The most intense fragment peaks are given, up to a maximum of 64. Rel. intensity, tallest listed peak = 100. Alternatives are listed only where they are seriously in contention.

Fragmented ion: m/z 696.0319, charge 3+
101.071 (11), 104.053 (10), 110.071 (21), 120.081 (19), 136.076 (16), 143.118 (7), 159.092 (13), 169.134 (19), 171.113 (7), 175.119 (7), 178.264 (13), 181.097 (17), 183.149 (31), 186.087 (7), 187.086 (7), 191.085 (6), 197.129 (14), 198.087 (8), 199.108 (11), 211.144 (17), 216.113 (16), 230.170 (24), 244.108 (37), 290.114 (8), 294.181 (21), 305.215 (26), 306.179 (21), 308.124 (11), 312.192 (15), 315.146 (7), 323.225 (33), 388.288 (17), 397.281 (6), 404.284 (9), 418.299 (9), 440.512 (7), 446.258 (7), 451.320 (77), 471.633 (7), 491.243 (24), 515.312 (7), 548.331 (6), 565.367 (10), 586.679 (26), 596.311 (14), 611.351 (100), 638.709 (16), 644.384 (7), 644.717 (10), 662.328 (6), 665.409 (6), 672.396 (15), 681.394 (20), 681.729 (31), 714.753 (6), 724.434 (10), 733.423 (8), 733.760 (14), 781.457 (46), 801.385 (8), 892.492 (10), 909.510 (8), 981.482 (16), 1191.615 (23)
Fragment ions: [(451.320, "y1"), (611.351, "y2"), (306.179, "y2²⁺"), (724.434, "y3"), (781.457, "y4"), (909.510, "y5"), (244.108, "b2"), (315.146, "b3"), (892.492, "y5-NH3"), (216.113, "a2"), (290.114, "internal-GYS-H2O"), (294.181, "internal-PTL-H2O"), (308.124, "internal-GYS"), (312.192, "internal-PTL"), (101.071, "imm. Q"), (104.053, "imm. M"), (136.076, "imm. Y"), (159.092, "imm. W"), (305.215, "cleaved tag")]
Likeliest peptide: GWAPTLIGYSMQGLC[Carbamidomethyl]K[TMTpro]
Chance of being right: 90%
PTMs: carbamidomethylation on C15 and a TMTpro tag on K16
Calculated monoisotopic mass: 2085.0712 Da
Precursor mass error: +1.3 ppm
Matched intensity: 43%
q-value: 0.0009
Species: Mus musculus
Observed mass: 2085.074 Da

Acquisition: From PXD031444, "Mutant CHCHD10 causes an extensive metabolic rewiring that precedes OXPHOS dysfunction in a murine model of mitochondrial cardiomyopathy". The sample comes from Mus musculus. Conditions of this sample: material: heart. Digestion of the proteins employed trypsin. Measured on Orbitrap Fusion Lumos (HCD).